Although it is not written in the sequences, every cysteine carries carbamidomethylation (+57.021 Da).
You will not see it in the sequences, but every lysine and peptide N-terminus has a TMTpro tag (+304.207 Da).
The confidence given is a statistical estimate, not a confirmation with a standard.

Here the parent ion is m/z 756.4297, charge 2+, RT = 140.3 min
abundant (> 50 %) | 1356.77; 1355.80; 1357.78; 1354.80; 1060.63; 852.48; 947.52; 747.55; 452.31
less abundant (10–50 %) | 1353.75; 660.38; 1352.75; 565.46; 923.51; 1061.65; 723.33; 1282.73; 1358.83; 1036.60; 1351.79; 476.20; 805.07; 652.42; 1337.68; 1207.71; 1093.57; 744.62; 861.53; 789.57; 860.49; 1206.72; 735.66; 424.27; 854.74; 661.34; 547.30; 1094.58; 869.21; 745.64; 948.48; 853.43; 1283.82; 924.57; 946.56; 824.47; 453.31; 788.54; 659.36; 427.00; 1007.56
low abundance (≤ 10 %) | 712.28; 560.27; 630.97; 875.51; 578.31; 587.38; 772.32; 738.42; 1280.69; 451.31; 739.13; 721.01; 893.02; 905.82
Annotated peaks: 476.20 is y4, 660.38 is y6 +AI, 789.57 is y7 +E, 860.49 is y8 +A, 947.52 is y9 +S, 1060.63 is y10 +L, 452.31 is b1 +F, 565.46 is b2 +L, 652.42 is b3 +S, 723.33 is b4 +A, 852.48 is b5 +E, 923.51 is b6 +A, 1036.60 is b7 +I, 1093.57 is b8 +G, 1206.72 is b9 +I, 1337.68 is b10 +M, 547.30 is b2-H2O, 424.27 is a1, 824.47 is a5, 747.55 is prec-H2O(2+), 453.31 is b1 13C, 661.34 is y6 13C, 853.43 is b5 13C, 924.57 is b6 13C, 948.48 is y9 13C, 1061.65 is y10 13C, 1094.58 is b8 13C
Possible sequences:
- FLSAEAIGIMR: high
Modifications: only the fixed ones | Chemical formula: C62[13C]7H115N15[15N]2O18S | Theoretical neutral mass: 1510.8502 Da | Precursor error: -3.6 ppm | Share of listed intensity explained: 47% | Backbone bonds with an ion: 10 of 10 | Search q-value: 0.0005 | From protein: Serine/threonine-protein kinase N1 (PKN1, Q16512) | Residues: 837-847 | Species: Homo sapiens | Precursor neutral mass: 1510.845 Da | Residues whose order the peaks leave open: none

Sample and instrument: The sample analysed here came from Homo sapiens. Sample conditions: strain: HEK293A; material: cells; extract: streptavidin pulldown of biotinylated proteins; multiplexed conditions: Galphaq(Q209L)-TurboID, Galphaq(wild type)-TurboID, TurboID-CaaX control. The enzyme used for digestion was trypsin. Tandem mass spectra were obtained on Orbitrap Fusion by means of CID fragmentation. Fragment tolerance: 0.5 m/z.